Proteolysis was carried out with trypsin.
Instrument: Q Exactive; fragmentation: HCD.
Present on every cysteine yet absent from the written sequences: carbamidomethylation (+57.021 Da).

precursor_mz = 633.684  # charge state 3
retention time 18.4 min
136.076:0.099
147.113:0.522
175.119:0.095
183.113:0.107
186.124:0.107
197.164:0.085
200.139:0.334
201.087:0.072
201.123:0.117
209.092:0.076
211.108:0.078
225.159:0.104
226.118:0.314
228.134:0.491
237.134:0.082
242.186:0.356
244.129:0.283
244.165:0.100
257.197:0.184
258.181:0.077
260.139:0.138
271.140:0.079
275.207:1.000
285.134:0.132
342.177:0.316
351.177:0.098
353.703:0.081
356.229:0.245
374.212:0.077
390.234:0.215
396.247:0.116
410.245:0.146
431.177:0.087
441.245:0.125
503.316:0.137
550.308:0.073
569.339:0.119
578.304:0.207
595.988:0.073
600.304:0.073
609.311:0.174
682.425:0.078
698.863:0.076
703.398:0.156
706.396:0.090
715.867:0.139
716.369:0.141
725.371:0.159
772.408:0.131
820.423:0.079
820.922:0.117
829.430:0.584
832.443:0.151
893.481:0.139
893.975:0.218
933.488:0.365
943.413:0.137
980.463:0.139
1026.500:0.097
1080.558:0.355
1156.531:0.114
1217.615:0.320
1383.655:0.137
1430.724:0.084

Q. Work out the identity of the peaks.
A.
ion	m/z
y1 +K	147.113
y2 +K	275.207
y3 +D	390.234
y4 +I	503.316
y6 +AE	703.398
y7 +E	832.443
y8 +T	933.488
y9 +F	1080.558
y10 +H	1217.615
y10²⁺	609.311
y12 +NV	1430.724
y12²⁺	715.867
y13²⁺ +I	772.408
y14²⁺ +N	829.430
y15²⁺ +K	893.481
y15³⁺	595.988
b2 +IK	242.186
b3 +N	356.229
b6 +INV	682.425
b7²⁺ +H	410.245
b12²⁺	698.863
y2-H2O	257.197
y2-NH3	258.181
y10-H2O²⁺	600.304
y14-H2O²⁺	820.423
y14-NH3²⁺	820.922
b2-NH3	225.159
internal NI-CO	200.139
internal EA	201.087
internal NI	228.134
internal VH	237.134
internal DK	244.129
internal HF	285.134
internal NIN	342.177
internal NVH	351.177
internal TEAE	431.177
internal NINV	441.245
y12²⁺ 13C	716.369
y15²⁺ 13C	893.975

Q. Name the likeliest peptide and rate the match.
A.
- IKNINVHFTEAEIDKK 0.99